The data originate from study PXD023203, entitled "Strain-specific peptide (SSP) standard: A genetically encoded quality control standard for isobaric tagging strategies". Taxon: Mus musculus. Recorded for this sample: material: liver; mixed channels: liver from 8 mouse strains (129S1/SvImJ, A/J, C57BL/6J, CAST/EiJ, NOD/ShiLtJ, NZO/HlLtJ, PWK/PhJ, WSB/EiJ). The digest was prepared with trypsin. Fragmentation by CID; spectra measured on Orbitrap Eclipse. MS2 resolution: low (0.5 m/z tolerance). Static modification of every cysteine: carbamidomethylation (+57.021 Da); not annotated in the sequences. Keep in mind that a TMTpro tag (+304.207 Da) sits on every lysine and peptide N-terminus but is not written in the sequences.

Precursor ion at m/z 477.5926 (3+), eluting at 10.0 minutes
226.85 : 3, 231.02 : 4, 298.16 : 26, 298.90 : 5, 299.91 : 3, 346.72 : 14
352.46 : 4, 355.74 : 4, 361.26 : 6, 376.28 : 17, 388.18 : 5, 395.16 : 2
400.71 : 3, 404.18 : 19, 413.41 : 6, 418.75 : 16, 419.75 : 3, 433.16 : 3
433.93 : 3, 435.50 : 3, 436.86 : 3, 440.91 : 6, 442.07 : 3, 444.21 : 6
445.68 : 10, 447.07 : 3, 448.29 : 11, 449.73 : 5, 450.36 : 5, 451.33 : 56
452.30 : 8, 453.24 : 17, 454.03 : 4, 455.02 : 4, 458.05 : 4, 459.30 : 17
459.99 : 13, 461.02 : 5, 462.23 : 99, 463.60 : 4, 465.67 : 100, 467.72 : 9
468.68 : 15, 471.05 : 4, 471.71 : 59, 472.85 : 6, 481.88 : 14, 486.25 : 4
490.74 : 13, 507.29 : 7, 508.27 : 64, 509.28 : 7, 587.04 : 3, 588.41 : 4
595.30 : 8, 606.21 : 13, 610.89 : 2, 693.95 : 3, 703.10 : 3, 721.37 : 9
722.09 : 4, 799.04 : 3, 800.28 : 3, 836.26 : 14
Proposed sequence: ATEDDSGK (confident, 99%)
Modifications: only the fixed ones; Precursor mass error: +1.0 ppm; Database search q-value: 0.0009; Observed mass: 1429.756 Da
Matched peaks:
m/z 298.16: y3++
m/z 346.72: y4-H2O++
m/z 355.74: y4++
m/z 376.28: b1+
m/z 404.18: y5-H2O++
m/z 418.75: b5++
m/z 451.33: y1+
m/z 452.30: y1+ 13C
m/z 453.24: b6-H2O++
m/z 459.30: b2-H2O+
m/z 462.23: b6++
m/z 468.68: y6-H2O++
m/z 471.71: precursor-H2O+++
m/z 481.88: b7-H2O++
m/z 490.74: b7++
m/z 508.27: y2+
m/z 509.28: y2+ 13C
m/z 595.30: y3+
m/z 606.21: b3+
m/z 721.37: b4+
m/z 836.26: b5+